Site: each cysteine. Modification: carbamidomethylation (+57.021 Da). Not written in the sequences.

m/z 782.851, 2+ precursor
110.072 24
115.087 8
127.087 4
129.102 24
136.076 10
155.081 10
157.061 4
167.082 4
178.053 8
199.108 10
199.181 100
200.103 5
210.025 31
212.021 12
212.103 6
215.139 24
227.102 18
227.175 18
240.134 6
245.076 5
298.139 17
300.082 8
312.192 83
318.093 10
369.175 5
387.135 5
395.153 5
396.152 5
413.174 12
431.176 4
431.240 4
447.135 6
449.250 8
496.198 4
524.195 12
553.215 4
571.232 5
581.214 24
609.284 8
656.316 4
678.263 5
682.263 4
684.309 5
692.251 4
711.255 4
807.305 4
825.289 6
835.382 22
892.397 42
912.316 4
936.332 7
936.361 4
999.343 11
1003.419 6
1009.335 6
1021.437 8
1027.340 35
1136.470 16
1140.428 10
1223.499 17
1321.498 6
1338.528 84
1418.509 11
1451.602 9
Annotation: 215.139 y_2+ +PV; 312.192 y_3+ +P; 449.250 y_4+ +H; 609.284 y_5+ +C; 835.382 y_7+ +PE; 892.397 y_8+ +G; 1021.437 y_9+ +E; 1136.470 y_10+ +D; 1223.499 y_11+ +S; 1338.528 y_12+ +D; 1451.602 y_13+ +I; 227.175 b_2+ +II; 431.240 y_4-H2O+; 1003.419 y_9-H2O+; 199.181 a_2+; 127.087 GP-CO internal; 155.081 GP internal; 199.108 PE-CO internal; 227.102 PE internal; 245.076 DE internal; 300.082 DSD-H2O internal; 318.093 DSD internal; 387.135 PEC internal; 431.176 IDSD internal; 447.135 DSDE internal; 524.195 PECH internal; 110.072 imm H
First choice: IIDSDEGPECHPPV (firm)
Mods: only the fixed ones; Explained intensity: 63%; Cleavages seen: 11 of 13; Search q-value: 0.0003; Source protein: Desmocollin-1 (DSC1, Q08554); Species: Homo sapiens; Precursor neutral mass: 1563.687 Da; Peptide ends: one end was not made by the enzyme; Order not shown by the fragments: P8-E9, P13-V14

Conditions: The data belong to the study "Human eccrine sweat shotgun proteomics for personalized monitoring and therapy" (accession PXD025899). The sample was sourced from Homo sapiens. The sample: material: eccrine sweat; clinical group: healthy. Proteins were digested with trypsin. Recorded on Q Exactive Plus. Charge deconvolution was applied to those fragments whose charge was readable.